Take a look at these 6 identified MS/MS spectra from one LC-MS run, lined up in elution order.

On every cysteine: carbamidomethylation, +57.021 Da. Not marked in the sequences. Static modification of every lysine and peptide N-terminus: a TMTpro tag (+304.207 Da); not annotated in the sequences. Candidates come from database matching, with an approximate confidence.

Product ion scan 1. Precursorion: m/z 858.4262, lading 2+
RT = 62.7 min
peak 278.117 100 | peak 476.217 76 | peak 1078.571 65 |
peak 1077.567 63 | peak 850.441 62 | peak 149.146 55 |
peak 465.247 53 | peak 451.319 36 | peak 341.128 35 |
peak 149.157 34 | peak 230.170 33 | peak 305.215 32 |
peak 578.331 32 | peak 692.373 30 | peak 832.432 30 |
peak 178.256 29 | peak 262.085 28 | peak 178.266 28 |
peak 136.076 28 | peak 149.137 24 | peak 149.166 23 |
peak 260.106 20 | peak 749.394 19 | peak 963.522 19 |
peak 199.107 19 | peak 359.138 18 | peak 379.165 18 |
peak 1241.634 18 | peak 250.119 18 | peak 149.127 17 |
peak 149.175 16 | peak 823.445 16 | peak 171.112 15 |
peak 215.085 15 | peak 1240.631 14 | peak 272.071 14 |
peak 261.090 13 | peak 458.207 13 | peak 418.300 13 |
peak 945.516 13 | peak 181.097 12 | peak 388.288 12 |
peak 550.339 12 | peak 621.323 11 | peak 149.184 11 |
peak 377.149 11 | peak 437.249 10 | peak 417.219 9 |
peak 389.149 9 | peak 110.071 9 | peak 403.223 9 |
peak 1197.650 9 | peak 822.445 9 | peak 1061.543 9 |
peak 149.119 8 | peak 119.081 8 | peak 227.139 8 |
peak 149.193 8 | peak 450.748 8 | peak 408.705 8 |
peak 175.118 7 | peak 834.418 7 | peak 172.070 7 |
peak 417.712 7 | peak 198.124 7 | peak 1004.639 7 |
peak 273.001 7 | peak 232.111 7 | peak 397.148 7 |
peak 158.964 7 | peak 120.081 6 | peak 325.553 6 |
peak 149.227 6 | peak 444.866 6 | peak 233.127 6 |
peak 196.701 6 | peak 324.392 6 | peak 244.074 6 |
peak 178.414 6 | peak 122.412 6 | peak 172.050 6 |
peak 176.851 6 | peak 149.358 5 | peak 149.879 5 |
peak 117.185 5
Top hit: CINGTINYPTCV
Confidence: confident, 99%
Other candidates: none
Theoretical neutral mass: 1714.8343 Da
Explained intensity: 51%
Bonds covered: 10 of 11
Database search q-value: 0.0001
Order taken from the database: C11-V12
Identified fragments: 136.076: Imm-Y, 260.106: y_2-H2O, 278.117: y_2, 305.215: cleaved tag, 341.128: int PTC-H2O, 359.138: int PTC, 379.165: y_3, 437.249: a_1, 458.207: y_4-H2O, 465.247: b_1, 476.217: y_4, 550.339: a_2, 578.331: b_2, 692.373: b_3, 749.394: b_4, 822.445: a_5, 832.432: b_5-H2O, 850.441: b_5, 945.516: b_6-H2O, 963.522: b_6, 1077.567: b_7, 1078.571: b_7 isotope, 1240.631: b_8, 1241.634: b_8 isotope

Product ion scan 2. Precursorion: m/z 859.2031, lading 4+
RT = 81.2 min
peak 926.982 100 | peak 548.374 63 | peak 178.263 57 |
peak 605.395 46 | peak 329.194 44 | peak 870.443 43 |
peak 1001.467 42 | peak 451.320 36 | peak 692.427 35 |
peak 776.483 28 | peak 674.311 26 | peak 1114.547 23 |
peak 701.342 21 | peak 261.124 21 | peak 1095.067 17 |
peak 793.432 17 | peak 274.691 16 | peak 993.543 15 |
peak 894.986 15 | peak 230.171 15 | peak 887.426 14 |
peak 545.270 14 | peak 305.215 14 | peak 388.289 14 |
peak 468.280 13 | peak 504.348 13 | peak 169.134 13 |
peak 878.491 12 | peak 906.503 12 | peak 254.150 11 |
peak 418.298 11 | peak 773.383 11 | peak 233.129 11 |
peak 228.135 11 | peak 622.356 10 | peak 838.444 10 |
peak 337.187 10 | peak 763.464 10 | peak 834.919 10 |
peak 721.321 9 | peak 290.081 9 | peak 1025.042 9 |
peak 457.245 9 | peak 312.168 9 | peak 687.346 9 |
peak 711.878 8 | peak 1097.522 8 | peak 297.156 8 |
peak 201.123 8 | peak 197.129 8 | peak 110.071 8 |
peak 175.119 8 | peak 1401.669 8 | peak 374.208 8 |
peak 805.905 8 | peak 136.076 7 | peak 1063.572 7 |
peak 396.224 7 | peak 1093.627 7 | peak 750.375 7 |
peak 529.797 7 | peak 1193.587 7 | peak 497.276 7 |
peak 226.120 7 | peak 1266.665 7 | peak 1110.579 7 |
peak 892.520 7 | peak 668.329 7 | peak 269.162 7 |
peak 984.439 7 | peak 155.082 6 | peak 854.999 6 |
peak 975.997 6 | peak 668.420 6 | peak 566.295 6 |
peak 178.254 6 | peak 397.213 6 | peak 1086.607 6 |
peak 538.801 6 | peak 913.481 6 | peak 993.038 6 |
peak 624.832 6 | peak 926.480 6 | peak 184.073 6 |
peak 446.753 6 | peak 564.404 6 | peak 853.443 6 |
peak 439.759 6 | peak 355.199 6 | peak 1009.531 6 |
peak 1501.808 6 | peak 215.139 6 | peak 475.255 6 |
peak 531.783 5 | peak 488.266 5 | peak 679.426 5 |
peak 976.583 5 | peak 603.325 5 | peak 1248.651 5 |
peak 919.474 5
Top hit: M(ox)AVAAQEGDAHPLGALPVGTLINNVESEPGR
Confidence: confident, 99%
Other candidates: none
Theoretical neutral mass: 3432.7632 Da
Explained intensity: 37%
Bonds covered: 15 of 30
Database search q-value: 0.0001
Order taken from the database: M1-V3, A4-D9, A10-H11, P12-G14, P17-V18, G19-L21, S27-E28, P29-G30
Identified fragments: 110.071: Imm-H, 175.119: y_1, 254.150: int PVG, 305.215: cleaved tag, 312.168: y_3-NH3, 329.194: y_3, 355.199: int PVGT, 468.280: int PVGTL, 545.270: y_5, 622.356: b_3, 674.311: y_6, 701.342: b_11 2+, 773.383: y_7, 834.919: b_14 2+, 870.443: b_15 2+, 887.426: y_8, 926.982: b_16 2+, 984.439: y_9-NH3, 1001.467: y_9, 1025.042: b_18 2+, 1095.067: b_20-H2O 2+, 1097.522: y_10-NH3, 1114.547: y_10, 1193.587: b_9, 1401.669: b_11

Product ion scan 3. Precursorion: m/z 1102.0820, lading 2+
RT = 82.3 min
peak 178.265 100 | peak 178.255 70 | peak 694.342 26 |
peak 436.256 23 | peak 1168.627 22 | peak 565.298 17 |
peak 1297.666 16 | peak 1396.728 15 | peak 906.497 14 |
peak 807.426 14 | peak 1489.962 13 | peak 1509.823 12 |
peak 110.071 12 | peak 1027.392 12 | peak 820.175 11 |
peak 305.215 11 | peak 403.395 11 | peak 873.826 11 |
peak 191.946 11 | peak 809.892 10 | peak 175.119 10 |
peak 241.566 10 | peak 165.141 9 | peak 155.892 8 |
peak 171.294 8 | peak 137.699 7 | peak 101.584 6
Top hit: MEEIVEGCTGALHILAR
Confidence: probable, 90%
Other candidates: none
Theoretical neutral mass: 2202.1461 Da
Explained intensity: 39%
Bonds covered: 7 of 16
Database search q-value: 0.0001
Order taken from the database: G7-A16
Identified fragments: 110.071: Imm-H, 175.119: y_1, 305.215: cleaved tag, 436.256: b_1, 565.298: b_2, 694.342: b_3, 807.426: b_4, 906.497: b_5, 1168.627: y_11, 1297.666: y_12, 1396.728: y_13, 1509.823: y_14

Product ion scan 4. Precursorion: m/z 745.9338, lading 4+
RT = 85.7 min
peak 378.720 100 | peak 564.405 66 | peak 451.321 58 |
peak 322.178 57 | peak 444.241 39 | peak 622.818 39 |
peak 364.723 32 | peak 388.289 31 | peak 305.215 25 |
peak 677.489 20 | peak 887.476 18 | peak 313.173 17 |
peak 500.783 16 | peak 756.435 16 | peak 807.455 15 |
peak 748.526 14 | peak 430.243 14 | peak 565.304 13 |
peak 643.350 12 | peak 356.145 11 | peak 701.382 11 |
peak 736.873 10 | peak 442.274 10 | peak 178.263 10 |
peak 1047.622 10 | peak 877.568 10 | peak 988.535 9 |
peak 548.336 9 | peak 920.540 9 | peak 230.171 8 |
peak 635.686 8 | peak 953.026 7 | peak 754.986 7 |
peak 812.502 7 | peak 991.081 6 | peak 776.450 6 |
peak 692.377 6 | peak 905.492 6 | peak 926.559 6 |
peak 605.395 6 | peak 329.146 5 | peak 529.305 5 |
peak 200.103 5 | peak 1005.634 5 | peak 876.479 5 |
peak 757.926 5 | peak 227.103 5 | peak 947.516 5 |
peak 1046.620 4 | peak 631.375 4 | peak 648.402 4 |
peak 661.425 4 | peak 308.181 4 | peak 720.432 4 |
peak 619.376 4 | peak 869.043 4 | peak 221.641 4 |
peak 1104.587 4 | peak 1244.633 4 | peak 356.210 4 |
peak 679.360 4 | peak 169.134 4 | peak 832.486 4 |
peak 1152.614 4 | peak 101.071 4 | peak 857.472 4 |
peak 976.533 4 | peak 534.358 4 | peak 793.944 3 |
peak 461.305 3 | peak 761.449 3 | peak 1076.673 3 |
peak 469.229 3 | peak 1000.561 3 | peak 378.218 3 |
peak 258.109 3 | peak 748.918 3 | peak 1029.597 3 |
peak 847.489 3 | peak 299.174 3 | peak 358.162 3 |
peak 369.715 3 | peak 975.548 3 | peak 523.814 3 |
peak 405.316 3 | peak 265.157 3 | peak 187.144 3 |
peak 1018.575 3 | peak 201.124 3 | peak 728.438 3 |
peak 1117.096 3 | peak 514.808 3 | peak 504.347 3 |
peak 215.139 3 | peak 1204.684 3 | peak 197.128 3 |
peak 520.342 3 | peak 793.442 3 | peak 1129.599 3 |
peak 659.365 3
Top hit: HSNLMLEDLDKAQEAILK
Confidence: confident, 99%
Other candidates: none
Theoretical neutral mass: 2979.6885 Da
Explained intensity: 71%
Bonds covered: 17 of 17
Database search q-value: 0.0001
Order taken from the database: none
Identified fragments: 101.071: Imm-Q, 200.103: int AQ, 221.641: b_1 2+, 258.109: int QE, 265.157: b_2 2+, 305.215: cleaved tag, 313.173: b_3-H2O 2+, 322.178: b_3 2+, 329.146: int AQE, 358.162: int LED, 369.715: b_4-H2O 2+, 378.720: b_4 2+, 442.274: b_1, 444.241: b_5 2+, 451.321: y_1, 500.783: b_6 2+, 504.347: int KA, 520.342: int DK-CO, 529.305: b_2, 548.336: int DK, 564.405: y_2, 565.304: b_7 2+, 619.376: int DKA, 622.818: b_8 2+, 635.686: b_11 3+, 643.350: b_3, 659.365: b_12 3+, 661.425: int LDK, 677.489: y_3, 679.360: b_9 2+, 728.438: a_4, 736.873: b_10 2+, 748.526: y_4, 754.986: y_8 2+, 756.435: b_4, 761.449: int KAQE, 776.450: int DLDK, 812.502: y_9 2+, 869.043: y_10 2+, 877.568: y_5, 887.476: b_5, 926.559: y_11 2+, 953.026: b_11 2+, 988.535: b_12 2+, 991.081: y_12 2+, 1000.561: b_6, 1005.634: y_6, 1047.622: y_13 2+, 1076.673: y_7, 1117.096: b_14 2+, 1129.599: b_7, 1152.614: b_15 2+, 1244.633: b_8

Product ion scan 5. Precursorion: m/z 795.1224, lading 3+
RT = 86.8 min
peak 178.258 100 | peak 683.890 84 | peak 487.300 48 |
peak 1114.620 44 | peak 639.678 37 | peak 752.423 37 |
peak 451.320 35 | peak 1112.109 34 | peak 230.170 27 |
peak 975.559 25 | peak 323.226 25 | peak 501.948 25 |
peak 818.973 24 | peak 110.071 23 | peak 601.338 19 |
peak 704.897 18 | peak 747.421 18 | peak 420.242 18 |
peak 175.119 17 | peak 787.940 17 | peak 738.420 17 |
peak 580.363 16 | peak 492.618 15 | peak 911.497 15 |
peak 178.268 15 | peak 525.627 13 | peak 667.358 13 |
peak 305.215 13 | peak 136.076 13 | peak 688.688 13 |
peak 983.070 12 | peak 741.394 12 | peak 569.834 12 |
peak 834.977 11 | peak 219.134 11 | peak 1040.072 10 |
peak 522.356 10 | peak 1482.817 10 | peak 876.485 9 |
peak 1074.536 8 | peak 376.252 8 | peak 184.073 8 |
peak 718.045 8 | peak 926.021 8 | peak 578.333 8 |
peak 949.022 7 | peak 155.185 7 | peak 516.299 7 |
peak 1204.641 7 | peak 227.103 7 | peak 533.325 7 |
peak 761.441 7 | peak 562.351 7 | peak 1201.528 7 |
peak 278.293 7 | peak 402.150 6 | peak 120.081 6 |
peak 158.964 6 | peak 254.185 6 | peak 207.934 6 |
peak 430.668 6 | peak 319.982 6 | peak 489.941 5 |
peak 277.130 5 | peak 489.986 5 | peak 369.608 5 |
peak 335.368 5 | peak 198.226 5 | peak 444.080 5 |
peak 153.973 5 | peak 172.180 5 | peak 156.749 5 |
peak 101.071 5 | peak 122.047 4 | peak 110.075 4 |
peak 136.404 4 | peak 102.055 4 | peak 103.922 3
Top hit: DLVDKGGDIFLDQLAR
Confidence: confident, 99%
Other candidates: none
Theoretical neutral mass: 2382.3404 Da
Explained intensity: 21%
Bonds covered: 10 of 15
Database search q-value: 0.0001
Order taken from the database: G6-D8, L11-D12, Q13-A15
Identified fragments: 101.071: Imm-Q, 120.081: Imm-F, 175.119: y_1, 305.215: cleaved tag, 420.242: b_1, 487.300: y_4, 533.325: b_2, 704.897: b_8 2+, 747.421: b_4, 761.441: b_9 2+, 818.973: y_12 2+, 834.977: b_10 2+, 876.485: y_13 2+, 926.021: y_14 2+, 949.022: b_12 2+, 975.559: y_8, 1204.641: y_11

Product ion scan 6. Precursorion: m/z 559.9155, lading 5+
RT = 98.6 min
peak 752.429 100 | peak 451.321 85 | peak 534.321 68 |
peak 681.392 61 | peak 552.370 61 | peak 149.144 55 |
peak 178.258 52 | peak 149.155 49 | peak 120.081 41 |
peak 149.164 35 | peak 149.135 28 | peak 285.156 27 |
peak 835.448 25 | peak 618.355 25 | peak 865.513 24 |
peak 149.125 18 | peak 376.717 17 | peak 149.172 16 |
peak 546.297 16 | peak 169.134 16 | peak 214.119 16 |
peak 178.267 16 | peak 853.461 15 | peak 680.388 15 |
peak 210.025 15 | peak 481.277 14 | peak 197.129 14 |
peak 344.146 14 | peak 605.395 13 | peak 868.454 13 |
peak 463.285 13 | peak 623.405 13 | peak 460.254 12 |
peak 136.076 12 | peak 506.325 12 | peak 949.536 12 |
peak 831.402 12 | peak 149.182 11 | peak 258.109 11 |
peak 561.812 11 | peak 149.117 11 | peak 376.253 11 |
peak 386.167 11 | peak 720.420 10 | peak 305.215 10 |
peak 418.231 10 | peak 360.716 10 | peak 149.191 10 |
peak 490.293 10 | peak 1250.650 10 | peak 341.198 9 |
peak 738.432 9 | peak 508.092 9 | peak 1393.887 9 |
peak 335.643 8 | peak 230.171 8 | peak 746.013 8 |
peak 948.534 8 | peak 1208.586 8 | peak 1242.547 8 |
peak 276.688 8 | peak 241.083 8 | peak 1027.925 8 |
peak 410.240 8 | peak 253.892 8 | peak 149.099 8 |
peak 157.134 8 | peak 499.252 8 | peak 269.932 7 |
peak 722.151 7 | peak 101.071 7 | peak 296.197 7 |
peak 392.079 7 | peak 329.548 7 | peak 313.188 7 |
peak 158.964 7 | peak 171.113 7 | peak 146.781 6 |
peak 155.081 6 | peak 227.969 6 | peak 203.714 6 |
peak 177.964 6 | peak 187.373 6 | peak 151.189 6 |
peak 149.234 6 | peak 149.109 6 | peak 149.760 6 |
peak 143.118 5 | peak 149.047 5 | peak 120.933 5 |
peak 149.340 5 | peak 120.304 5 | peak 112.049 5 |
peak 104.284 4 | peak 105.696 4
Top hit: ASAFALQEQPVVNAVIDDATK
Confidence: confident, 99%
Other candidates: none
Theoretical neutral mass: 2794.5362 Da
Explained intensity: 53%
Bonds covered: 11 of 20
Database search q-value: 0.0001
Order taken from the database: Q7-I16
Identified fragments: 101.071: Imm-Q, 120.081: Imm-F, 143.118: int AV-CO, 169.134: int PV-CO, 171.113: int AV, 197.129: int PV, 214.119: int VN, 258.109: int QE, 276.688: y_2 2+, 285.156: int VNA, 296.197: int PVV, 305.215: cleaved tag, 313.188: int ALQ, 344.146: int IDD, 360.716: y_4-H2O 2+, 376.253: b_1, 386.167: int QEQ, 410.240: int PVVN, 418.231: y_5-H2O 2+, 451.321: y_1, 460.254: int FALQ, 463.285: b_2, 481.277: int PVVNA, 499.252: int LQEQ, 506.325: a_3, 534.321: b_3, 552.370: y_2, 605.395: y_3-H2O, 623.405: y_3, 681.392: b_4, 720.420: y_4-H2O, 738.432: y_4, 752.429: b_5, 835.448: y_5-H2O, 853.461: y_5, 865.513: b_6, 948.534: y_6-H2O

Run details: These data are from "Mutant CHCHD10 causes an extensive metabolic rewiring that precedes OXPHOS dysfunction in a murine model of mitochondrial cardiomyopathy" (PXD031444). This one is from Mus musculus. Experimental condition: material: heart. The protease here was trypsin. The measurements used Orbitrap Fusion Lumos as the mass spectrometer and HCD for fragmentation.